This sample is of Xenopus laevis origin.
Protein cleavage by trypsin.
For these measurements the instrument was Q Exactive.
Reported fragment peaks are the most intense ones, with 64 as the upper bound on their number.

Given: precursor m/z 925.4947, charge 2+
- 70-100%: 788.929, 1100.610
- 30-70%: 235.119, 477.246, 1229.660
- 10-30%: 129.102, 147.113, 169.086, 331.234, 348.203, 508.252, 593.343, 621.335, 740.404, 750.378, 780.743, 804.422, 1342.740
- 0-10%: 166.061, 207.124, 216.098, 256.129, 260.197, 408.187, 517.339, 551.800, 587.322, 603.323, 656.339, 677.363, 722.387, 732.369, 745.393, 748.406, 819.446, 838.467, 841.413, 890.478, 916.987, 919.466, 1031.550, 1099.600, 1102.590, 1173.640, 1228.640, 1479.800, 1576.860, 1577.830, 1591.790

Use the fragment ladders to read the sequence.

The 2+ precursor at m/z 925.4947 corresponds to a neutral mass of 1848.975 Da.

y-ion series, C-terminus onward, starting at 19.018 (water plus a proton):
y1 147.113: +128.095 = K
y2 260.197: +113.084 = L/I
y3 331.234: +71.037 = A
y5 517.339: +186.105 = a gap, perhaps S + V
y6 677.363: +160.024 = C(+57.02)
y7 748.406: +71.043 = A
y8 819.446: +71.040 = A
y9 890.478: +71.032 = A
y11 1100.610: +210.132 = a gap, perhaps L/I + P
y12 1229.660: +129.050 = E
y13 1342.740: +113.080 = L/I
y14 1479.800: +137.060 = H
y15 1576.860: +97.060 = P
Taking the last y ion from MH+ leaves 273.12 = a gap, perhaps C(+57.02) + L/I, or S + W

b ladder from the N-terminus, baseline proton = 1.007:
b 508.252: +507.245 = a gap, left open
b 621.335: +113.083 = L/I
b 750.378: +129.043 = E
b 1031.550: +281.172 = a gap, left open
b 1102.590: +71.040 = A
b 1173.640: +71.050 = A

Putting the steps together: {273.12}PHLE{210.132}AAAC[+57.0215]{186.105}ALK. This is not a full sequence. Mass does not tell L from I, so L stands for either.

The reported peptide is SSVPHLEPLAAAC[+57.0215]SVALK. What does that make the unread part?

273.12: SSV, 273.132 by calculation
210.132: PL, 210.137 by calculation
186.105: SV, 186.100 by calculation
Total: 1848.977 Da calculated, 1848.975 Da from the precursor.

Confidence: 0.99
Labelled peaks: y1 147.113; y2 260.197; y3 331.234; y5 517.339; y6 677.363; y7 748.406; y8 819.446; y9 890.478; y11 1100.610; y12 1229.660; y13 1342.740; y14 1479.800; y14++ 740.404; y15 1576.860; y15++ 788.929; y16++ 838.467; b5 508.252; b6 621.335; b7 750.378; b10 1031.550; b11 1102.590; b11++ 551.800; b12 1173.640; b12++ 587.322; y1-H2O 129.102; b3-H2O 256.129; b6-H2O 603.323; b7-H2O 732.369; a6 593.343; a7 722.387; parent-NH3++ 916.987; PH-CO internal 207.124; PH internal 235.119; PHL internal 348.203; PHLE internal 477.246